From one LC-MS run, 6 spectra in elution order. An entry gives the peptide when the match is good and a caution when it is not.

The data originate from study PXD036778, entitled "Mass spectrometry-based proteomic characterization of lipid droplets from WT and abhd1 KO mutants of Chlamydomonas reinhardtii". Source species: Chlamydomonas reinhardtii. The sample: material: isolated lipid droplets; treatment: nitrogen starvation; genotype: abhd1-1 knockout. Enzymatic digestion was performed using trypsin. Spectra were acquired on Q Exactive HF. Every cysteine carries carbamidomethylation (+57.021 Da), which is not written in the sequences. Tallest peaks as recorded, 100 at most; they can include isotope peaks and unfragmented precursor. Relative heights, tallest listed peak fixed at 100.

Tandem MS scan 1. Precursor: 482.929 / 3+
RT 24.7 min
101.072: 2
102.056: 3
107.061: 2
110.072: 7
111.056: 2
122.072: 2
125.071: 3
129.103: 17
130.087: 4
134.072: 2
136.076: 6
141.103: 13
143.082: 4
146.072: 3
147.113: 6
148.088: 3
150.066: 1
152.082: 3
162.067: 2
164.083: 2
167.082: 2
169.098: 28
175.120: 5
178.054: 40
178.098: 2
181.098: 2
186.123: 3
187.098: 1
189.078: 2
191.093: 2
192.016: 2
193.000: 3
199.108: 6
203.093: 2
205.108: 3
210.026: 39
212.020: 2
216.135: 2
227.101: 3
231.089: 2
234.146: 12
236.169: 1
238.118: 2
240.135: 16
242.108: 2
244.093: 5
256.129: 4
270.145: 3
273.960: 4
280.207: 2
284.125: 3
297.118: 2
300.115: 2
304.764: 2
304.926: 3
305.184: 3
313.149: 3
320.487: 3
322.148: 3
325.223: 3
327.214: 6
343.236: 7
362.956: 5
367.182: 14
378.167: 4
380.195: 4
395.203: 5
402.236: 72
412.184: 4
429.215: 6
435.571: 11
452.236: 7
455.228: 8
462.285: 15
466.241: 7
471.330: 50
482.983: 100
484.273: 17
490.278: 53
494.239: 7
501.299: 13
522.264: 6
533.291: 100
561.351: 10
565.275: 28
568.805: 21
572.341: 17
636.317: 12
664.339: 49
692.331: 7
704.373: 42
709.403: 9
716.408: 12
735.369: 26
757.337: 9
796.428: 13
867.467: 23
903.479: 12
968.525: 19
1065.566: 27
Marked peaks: y1 +K at 147.113; y2 +S at 234.146; y3 +A at 305.184; y4 +P at 402.236; y5 +V at 501.299; y6 +A at 572.341; y7 +H at 709.403; y8 +S at 796.428; y9 +A at 867.467; y10 +T at 968.525; y11 +P at 1065.566; y11^2 at 533.291; y12^2 +A at 568.805; y14^3 +PA at 435.571; b2 +AA at 143.082; b3 +P at 240.135; y1-H2O at 129.103; y1-NH3 at 130.087; y2-H2O at 216.135; b2-H2O at 125.071; b10-H2O^2 at 429.215; int. PAS-H2O at 238.118; int. PAS at 256.129; int. APT at 270.145; int. SHAV at 395.203; int. PTASH at 494.239; int. PTASHA at 565.275; imm. H at 110.072
Ranked matches:
#1 AAPAAPTASHAVPASK (secure, 99%)
Modified residues: none
Bond coverage: 14 of 15
Neutral mass: 1445.765 Da

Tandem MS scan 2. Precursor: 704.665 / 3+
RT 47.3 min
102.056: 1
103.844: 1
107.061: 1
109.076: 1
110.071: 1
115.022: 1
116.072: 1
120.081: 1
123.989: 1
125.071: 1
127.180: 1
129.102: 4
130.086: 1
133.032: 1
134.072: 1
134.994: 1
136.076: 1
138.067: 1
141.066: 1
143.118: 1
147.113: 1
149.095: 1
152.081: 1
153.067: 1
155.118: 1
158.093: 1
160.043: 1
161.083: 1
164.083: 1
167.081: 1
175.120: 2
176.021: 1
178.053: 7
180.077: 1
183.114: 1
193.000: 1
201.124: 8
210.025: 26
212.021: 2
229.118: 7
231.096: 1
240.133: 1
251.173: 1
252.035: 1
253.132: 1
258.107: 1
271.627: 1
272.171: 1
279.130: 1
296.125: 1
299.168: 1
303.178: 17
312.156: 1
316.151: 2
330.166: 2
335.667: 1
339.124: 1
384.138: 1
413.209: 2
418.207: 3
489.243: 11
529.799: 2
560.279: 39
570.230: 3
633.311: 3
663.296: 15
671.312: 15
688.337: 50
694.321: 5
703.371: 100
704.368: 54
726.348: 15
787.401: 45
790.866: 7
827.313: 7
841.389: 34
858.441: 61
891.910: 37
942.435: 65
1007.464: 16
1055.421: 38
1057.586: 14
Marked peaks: y1 +R at 175.120; y3 +AG at 303.178; y4 +D at 418.207; y5 +A at 489.243; y6 +A at 560.279; y7 +Q at 688.337; y8 +V at 787.401; y9 +A at 858.441; y11 +AK at 1057.586; y13^2 +AD(na) at 633.311; y15^2 +AD at 726.348; y16^2 +E at 790.866; y17^2 +T at 841.389; y18^2 +T at 891.910; y19^2 +T at 942.435; b2 +VE at 229.118; b3 +T at 330.166; b10 at 1055.421; b13^2 +AKA at 663.296; y1-NH3 at 158.093; y7-NH3 at 671.312; y7-H2O^2 at 335.667; b3-H2O at 312.156; b4-H2O at 413.209; a2 at 201.124; int. ET at 231.096; int. ADA at 258.107; imm. E at 102.056
Ranked matches:
#1 VETTTEADADAKAVQAADAGR plus a sodium ion in place of a proton (+21.982 Da), site not determined (probable, 90%)
Neutral mass: 2110.973 Da

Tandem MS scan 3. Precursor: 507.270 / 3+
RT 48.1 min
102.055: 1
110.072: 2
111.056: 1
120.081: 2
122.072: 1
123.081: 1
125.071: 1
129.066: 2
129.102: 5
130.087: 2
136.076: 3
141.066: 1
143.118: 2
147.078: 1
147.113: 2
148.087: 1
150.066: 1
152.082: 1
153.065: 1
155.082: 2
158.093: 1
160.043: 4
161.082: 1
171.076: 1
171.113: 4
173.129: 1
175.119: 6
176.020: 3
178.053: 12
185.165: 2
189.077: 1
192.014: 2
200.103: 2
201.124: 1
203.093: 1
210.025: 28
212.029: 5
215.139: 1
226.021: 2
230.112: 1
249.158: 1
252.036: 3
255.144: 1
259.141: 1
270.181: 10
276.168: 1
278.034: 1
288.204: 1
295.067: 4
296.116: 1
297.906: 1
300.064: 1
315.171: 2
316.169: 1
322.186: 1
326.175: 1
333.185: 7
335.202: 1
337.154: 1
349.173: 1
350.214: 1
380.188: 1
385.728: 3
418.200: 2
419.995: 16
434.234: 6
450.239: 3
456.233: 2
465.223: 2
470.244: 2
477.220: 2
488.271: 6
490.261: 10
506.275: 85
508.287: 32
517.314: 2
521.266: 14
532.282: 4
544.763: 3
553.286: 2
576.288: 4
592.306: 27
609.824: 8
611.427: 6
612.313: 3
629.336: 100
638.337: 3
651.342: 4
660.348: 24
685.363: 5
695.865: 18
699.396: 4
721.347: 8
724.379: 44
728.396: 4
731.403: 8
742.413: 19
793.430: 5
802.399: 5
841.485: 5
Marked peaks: y1 +R at 175.119; y2 +T at 276.168; y3 +G at 333.185; y4 +T at 434.234; y5 +S at 521.266; y6 +A at 592.306; y7 +E at 721.347; y10^2 +RDL at 553.286; y11^2 +I at 609.824; y12^2 +T at 660.348; y13^2 +A at 695.865; y14^2 +G at 724.379; b2 +AG at 129.066; b3 +A at 200.103; b7 at 685.363; y1-NH3 at 158.093; y2-NH3 at 259.141; y10-NH3^2 at 544.763; y12-H2O^2 at 651.342; b2-H2O at 111.056; int. GAT at 230.112; imm. E at 102.055
Ranked matches:
#1 AGATIRDLEASTGTR with an M+1 precursor (secure, 99%)
Modified residues: none
Bond coverage: 13 of 14
Neutral mass: 1518.788 Da (M+1 peak)

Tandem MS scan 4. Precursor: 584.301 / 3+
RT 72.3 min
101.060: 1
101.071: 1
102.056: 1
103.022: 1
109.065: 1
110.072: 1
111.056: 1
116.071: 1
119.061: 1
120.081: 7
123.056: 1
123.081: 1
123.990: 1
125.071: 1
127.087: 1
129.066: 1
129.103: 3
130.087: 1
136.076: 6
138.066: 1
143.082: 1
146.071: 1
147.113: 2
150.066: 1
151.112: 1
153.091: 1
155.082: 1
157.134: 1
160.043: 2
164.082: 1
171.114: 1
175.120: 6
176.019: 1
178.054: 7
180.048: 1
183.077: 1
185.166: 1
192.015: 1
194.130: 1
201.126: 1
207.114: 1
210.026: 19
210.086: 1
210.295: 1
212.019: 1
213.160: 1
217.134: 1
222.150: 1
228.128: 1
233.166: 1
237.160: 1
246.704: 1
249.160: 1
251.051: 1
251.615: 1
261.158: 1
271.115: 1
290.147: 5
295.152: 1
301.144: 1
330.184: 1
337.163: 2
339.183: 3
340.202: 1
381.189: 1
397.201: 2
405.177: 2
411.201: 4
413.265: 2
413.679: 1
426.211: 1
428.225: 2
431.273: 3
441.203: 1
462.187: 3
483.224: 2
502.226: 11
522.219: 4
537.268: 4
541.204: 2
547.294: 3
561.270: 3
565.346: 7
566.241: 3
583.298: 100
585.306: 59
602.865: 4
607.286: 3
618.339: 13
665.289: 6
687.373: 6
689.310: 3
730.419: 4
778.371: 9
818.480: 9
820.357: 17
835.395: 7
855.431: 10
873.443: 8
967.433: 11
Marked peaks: y1 +R at 175.120; y2 +D at 290.147; y3 +D at 405.177; y4 +P at 502.226; y4^2 at 251.615; y5 +Y at 665.289; y6 +L at 778.371; b8 at 873.443; b3-NH3 at 339.183; b8-H2O at 855.431; b8-H2O^2 at 428.225; a1 at 101.071; imm. E at 102.056; imm. Y at 136.076
Ranked matches:
#1 QRAETLSSVLYPDDR with an M+1 precursor (secure, 98%)
Modified residues: none
Bond coverage: 7 of 14
Neutral mass: 1749.881 Da (M+1 peak)

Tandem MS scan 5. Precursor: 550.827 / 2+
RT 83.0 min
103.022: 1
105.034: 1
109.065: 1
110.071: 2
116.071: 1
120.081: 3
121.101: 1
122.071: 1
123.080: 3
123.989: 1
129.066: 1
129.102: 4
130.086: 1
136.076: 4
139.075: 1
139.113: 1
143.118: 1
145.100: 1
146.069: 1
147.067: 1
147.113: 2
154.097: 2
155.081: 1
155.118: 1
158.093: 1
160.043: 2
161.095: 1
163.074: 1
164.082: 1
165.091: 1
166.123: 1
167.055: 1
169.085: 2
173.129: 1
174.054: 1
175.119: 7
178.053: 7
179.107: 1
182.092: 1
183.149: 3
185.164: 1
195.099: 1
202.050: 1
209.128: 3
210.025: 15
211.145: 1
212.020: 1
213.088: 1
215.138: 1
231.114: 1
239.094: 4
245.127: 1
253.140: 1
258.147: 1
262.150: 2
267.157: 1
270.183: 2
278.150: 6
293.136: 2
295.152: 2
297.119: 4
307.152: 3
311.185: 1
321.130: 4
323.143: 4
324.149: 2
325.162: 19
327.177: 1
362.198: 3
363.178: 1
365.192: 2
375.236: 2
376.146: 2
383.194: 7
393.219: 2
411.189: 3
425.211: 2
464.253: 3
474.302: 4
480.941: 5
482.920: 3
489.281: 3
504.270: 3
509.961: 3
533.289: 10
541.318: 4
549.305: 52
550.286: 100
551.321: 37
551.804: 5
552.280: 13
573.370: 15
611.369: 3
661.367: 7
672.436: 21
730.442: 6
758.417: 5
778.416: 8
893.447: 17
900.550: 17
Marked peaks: y1 +R at 175.119; y2 +S at 262.150; y3 +L at 375.236; y4 +V at 474.302; y5 +V at 573.370; y6 +V at 672.436; y8 +DI at 900.550; y1-NH3 at 158.093; y2-NH3 at 245.127; b2-H2O at 182.092; b3-H2O at 297.119; b4-NH3 at 411.189; p-H2O^2 at 541.318
Ranked matches:
#1 QADIVVVLSR with an M+1 precursor (secure, 99%)
Modified residues: none
Bond coverage: 7 of 9
Neutral mass: 1099.639 Da (M+1 peak)

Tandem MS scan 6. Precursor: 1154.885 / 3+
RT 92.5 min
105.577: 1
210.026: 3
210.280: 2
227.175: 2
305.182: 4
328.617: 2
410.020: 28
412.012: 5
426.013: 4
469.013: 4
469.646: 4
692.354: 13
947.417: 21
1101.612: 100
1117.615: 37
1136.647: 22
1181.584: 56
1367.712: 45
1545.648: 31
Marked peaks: y3 +ASK at 305.182; y7 at 692.354; y12 at 1181.584; y14 +SV at 1367.712; b2 +LL at 227.175; b17^2 at 947.417
Ranked matches:
#1 LLEGEECRM(ox)SGDLSSNVTVSVTSSTISSNVASK with an M+2 precursor (uncertain, 60%)
Neutral mass: 3461.633 Da (M+2 peak)